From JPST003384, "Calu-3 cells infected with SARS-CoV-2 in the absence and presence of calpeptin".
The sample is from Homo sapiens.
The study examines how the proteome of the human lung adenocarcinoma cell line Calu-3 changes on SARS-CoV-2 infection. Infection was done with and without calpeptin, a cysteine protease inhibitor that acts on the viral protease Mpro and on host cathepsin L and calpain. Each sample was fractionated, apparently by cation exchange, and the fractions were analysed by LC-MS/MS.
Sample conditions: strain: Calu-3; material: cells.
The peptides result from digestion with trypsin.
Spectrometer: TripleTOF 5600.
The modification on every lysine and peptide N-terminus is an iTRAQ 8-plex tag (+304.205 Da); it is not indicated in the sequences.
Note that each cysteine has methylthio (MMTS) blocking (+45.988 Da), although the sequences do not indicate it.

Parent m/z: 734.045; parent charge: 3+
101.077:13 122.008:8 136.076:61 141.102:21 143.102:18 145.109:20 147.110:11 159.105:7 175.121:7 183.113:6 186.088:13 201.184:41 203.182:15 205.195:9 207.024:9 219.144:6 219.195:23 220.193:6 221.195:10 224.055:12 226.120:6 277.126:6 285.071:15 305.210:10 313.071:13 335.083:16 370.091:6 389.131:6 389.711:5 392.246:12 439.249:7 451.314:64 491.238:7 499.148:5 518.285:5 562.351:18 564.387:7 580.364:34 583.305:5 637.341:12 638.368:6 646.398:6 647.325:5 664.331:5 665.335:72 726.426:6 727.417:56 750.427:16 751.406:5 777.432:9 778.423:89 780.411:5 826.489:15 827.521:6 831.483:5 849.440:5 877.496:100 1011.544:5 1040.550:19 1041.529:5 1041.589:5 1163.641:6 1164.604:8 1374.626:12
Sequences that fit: {"SSGEIVYCGQVFEK": "very strong, 99%"}
Chemical formula: C83[13C]14H154N22[15N]2O29S2
Calculated mass: 2199.1165 Da
Intensity explained: 60%
Backbone bonds with an ion: 9 of 13
From protein: Large ribosomal subunit protein eL20 (RPL18A, Q02543)
Protein positions: 57-70
Protein's organism: Homo sapiens
Measured neutral mass: 2199.113 Da
Order taken from the database: S2-E4, C8-Q10
Explained peaks: {"136.08": "immonium Y", "207.02": "int. CG", "305.21": "cleaved tag", "335.08": "int. CGQ", "392.25": "b1", "451.31": "y1", "518.29": "b3-H2O", "562.35": "y2-H2O", "580.36": "y2", "637.34": "a4", "647.33": "b4-H2O", "665.34": "b4", "727.42": "y3", "750.43": "a5", "778.42": "b5", "826.49": "y4", "877.50": "b6", "1040.55": "b7", "1374.63": "b10"}